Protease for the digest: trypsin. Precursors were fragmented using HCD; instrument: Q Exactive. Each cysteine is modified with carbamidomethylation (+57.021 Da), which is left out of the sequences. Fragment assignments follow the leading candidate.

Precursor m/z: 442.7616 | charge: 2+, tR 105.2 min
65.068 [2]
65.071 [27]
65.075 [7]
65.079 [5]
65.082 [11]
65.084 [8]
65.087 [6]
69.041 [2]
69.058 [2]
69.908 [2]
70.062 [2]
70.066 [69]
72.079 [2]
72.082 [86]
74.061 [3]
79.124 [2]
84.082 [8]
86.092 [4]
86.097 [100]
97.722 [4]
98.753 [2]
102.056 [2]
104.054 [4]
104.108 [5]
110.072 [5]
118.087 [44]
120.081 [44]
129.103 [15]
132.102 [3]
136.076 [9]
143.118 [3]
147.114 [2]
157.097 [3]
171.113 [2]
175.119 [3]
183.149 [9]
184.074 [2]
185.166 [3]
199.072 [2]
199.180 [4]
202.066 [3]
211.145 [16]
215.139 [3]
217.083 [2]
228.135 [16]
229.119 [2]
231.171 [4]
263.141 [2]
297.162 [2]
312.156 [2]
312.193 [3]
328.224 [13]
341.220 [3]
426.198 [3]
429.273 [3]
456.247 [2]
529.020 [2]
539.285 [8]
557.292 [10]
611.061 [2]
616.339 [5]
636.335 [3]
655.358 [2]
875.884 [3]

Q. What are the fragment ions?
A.
70.066  immonium P
72.082  immonium V
74.061  immonium T
86.097  immonium L/I
118.087  y1
129.103  internal-GV-CO
157.097  internal-GV
183.149  internal-PL-CO
199.072  internal-DT-H2O
211.145  internal-PL
217.083  internal-DT
228.135  b3
229.119  internal-ID
231.171  y2
312.193  internal-TPL
328.224  y3
341.220  b4
429.273  y4
456.247  b5
539.285  b6-H2O
557.292  b6
636.335  b7-H2O

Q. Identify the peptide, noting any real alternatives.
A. AGVIDTPLV (confidence 99%)

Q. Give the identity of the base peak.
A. The ion immonium L/I gives the peak at m/z 86.097; it corresponds to the immonium ion of leucine or isoleucine.